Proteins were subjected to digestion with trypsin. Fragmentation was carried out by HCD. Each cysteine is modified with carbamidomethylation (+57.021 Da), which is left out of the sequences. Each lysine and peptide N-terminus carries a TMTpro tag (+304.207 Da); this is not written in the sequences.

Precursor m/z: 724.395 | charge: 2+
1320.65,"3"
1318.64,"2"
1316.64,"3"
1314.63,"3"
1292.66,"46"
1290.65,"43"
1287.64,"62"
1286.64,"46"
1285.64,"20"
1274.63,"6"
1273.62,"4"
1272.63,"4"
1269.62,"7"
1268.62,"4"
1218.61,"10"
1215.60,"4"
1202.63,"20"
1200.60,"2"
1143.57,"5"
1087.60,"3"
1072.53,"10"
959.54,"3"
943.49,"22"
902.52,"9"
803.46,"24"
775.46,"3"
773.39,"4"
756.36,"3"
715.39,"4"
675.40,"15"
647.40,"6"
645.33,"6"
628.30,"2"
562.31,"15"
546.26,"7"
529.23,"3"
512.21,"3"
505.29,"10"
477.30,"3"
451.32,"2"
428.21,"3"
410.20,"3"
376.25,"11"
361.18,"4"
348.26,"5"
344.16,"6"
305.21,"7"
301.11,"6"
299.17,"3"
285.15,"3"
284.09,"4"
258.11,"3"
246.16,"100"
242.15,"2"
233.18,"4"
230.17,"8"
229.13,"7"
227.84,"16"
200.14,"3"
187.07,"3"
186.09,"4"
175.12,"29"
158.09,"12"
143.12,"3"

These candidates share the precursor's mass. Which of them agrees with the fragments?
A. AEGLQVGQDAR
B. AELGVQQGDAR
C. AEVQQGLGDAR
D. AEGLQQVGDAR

Option: A; peptide: AEGLQVGQDAR. In terms of matched b and y ions, the counts are 17 for A, 13 for B, 9 for C and 14 for D.

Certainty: 99%
Fragment annotation: y1 (175.12), y2 (246.16), y3 (361.18), y5 (546.26), y6 (645.33), y7 (773.39), y9 (943.49), y10 (1072.53), b1 (376.25), b2 (505.29), b3 (562.31), b4 (675.40), b5 (803.46), b6 (902.52), b7 (959.54), b8 (1087.60), b9 (1202.63), y1-NH3 (158.09), y2-NH3 (229.13), y3-NH3 (344.16), y5-NH3 (529.23), y6-NH3 (628.30), y7-NH3 (756.36), a1 (348.26), a2 (477.30), a4 (647.40), a5 (775.46), prec-H2O++ (715.39), GQ internal (186.09), EG internal (187.07), LQ internal (242.15), QVG internal (285.15), GLQ internal (299.17), GQD internal (301.11), EGLQ internal (428.21), intact tag (305.21)